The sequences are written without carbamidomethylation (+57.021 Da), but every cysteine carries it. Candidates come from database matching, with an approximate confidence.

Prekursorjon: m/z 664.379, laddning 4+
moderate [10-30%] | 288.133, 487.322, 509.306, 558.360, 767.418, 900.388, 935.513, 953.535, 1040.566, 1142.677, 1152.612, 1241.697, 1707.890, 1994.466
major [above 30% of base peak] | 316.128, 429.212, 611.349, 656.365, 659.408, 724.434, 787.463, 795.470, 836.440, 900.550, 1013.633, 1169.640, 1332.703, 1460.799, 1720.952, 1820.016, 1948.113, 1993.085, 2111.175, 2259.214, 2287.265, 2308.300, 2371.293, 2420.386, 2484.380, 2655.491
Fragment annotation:
y10: 1169.64
y11: 1332.70
y12: 1460.80
y14: 1720.95
y20: 2484.38
y15: 1820.02
y19: 2371.29
y20-CH4SO: 2420.39
y17: 2111.18
y16: 1948.11
y10-NH3: 1152.61
Match: AVLIM(+15.99)YKVFLKYPESLRPAFPR
Conf.: high
Alternative assignments: n/a
PTMs: oxidation on M5
Share of listed intensity explained: 40%
Bonds covered: 9 of 21
Protein match: AP-3 complex subunit delta-1 (Ap3d1, O54774)
Residues: 166-187
Species: Mus musculus
Neutral mass: 2653.487 Da

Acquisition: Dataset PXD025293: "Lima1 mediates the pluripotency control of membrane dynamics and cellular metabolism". The origin of the sample is Mus musculus. Sample conditions: treatment: proximity-dependent biotinylation of Lima1 interactors; extract: anti-biotin antibody enrichment of biotinylated peptides. Protease for the digest: trypsin. Which instrument? timsTOF Pro. Where isotope peaks gave a fragment's charge, it was converted to its singly charged m/z.